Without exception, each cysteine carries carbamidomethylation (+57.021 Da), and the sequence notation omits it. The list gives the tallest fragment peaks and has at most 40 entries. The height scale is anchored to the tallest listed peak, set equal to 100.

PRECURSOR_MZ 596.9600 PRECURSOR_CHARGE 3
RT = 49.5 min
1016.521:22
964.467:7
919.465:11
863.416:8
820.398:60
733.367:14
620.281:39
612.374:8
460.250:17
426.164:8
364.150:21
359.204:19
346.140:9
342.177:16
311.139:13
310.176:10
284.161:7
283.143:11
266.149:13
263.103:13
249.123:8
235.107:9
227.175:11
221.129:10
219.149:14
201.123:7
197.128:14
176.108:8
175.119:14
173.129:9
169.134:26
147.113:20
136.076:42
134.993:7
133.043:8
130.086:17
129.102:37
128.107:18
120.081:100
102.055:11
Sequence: FTDFYVPVSLCTPSR
Reliability: very strong
PTMs: only the fixed ones; Calculated mass: 1787.8553 Da; Precursor error: +1.6 ppm; Bonds covered: 10 of 14; Source protein: Arylsulfatase A (ARSA, P15289); Protein positions: 59-73; Protein's organism: Homo sapiens; Stretches of unproven order: F1-T2, F4-V6, P13-S14
Matched peaks: immonium F (120.08), y7 (820.40), immonium Y (136.08), y5 (620.28), VP-CO internal (169.13), y9 (1016.52), b3 (364.15), y3 (359.20), y4 (460.25), y3-NH3 (342.18), y6 (733.37), VP internal (197.13), y1 (175.12), DF internal (263.10), FY internal (311.14), PVS-H2O internal (266.15), FY-CO internal (283.14), y8 (919.47), a2 (221.13), SL-CO internal (173.13), DF-CO internal (235.11), b3-H2O (346.14), b2 (249.12), immonium C(cam) (133.04), DFY internal (426.16), PVS internal (284.16), SL internal (201.12)

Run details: Species sampled: Homo sapiens. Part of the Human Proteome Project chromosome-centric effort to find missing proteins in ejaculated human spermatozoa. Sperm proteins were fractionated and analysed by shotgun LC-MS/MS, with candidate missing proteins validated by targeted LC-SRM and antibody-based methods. Sample details: material: ejaculated spermatozoa. Proteolysis was carried out with trypsin. Fragmentation used: HCD.